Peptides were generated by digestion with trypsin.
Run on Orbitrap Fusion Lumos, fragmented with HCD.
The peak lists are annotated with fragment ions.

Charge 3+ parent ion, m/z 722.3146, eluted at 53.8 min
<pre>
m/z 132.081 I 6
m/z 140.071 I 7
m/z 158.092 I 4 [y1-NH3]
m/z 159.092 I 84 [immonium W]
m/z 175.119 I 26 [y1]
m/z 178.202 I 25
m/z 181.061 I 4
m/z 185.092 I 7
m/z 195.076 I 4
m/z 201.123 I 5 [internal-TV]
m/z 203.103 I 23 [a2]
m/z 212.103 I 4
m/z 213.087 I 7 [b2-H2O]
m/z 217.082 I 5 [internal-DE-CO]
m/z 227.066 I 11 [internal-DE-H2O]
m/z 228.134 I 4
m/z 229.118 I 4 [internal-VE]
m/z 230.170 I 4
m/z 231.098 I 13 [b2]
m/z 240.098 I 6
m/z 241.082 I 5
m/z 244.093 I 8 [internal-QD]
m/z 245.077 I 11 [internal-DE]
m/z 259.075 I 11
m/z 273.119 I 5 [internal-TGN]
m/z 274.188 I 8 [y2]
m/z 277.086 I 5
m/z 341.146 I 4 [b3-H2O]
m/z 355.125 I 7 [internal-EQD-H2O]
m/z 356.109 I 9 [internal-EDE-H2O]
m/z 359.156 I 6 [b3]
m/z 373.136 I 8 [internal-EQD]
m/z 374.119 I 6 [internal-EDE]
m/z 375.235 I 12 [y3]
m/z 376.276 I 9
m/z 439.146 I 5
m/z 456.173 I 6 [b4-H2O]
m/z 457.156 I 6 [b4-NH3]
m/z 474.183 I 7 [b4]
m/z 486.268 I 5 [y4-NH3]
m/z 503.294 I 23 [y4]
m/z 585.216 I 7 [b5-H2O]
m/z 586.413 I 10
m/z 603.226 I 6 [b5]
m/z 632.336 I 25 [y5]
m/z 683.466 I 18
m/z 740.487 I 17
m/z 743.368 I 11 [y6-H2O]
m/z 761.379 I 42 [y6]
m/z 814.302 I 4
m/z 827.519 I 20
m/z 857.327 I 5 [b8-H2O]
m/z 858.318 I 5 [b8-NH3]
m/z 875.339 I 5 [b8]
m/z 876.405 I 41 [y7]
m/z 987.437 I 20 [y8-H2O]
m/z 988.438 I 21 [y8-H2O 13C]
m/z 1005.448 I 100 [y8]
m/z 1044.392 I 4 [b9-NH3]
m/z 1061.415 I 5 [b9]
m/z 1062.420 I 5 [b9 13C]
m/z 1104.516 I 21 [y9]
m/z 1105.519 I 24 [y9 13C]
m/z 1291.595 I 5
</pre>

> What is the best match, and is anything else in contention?
TEQDETGNWVEDEEQTVR (prob. 0.99)